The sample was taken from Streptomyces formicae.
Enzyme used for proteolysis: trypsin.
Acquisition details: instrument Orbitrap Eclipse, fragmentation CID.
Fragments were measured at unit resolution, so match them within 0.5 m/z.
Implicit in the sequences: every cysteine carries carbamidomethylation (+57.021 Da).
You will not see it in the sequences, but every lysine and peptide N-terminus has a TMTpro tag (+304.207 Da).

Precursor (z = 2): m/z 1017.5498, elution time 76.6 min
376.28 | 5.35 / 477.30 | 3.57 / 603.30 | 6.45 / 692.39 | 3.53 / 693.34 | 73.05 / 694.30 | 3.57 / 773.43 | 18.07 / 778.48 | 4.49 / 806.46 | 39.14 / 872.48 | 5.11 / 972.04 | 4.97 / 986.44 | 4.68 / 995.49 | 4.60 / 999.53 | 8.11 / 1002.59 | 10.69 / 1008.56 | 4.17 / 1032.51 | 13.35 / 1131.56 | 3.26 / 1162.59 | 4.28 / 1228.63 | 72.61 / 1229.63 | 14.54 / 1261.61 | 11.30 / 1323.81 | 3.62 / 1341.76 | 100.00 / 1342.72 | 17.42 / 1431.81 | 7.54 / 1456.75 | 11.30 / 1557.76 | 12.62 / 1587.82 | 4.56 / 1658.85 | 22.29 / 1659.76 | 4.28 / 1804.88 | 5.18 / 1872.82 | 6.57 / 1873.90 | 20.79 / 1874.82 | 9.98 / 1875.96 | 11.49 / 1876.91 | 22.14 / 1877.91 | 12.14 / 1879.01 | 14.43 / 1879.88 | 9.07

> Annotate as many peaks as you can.
m/z 1341.76: y13
m/z 693.34: b4
m/z 1228.63: y12
m/z 806.46: b5
m/z 1658.85: y16
m/z 773.43: y8
m/z 1342.72: y13 isotope
m/z 1229.63: y12 isotope
m/z 1032.51: y10
m/z 1557.76: y15
m/z 1456.75: y14
m/z 1261.61: b9
m/z 1002.59: b7
m/z 1431.81: b11
m/z 603.30: y6
m/z 376.28: b1
m/z 872.48: y9
m/z 1587.82: b13
m/z 778.48: a5
m/z 1659.76: y16 isotope
m/z 1162.59: b8
m/z 1008.56: p-H2O 2+
m/z 1323.81: y13-H2O
m/z 477.30: b2
m/z 694.30: b4 isotope
m/z 1131.56: y11

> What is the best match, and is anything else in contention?
ATTDLPVCVGLGVSNAR 99%

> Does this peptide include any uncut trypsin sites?
There are none.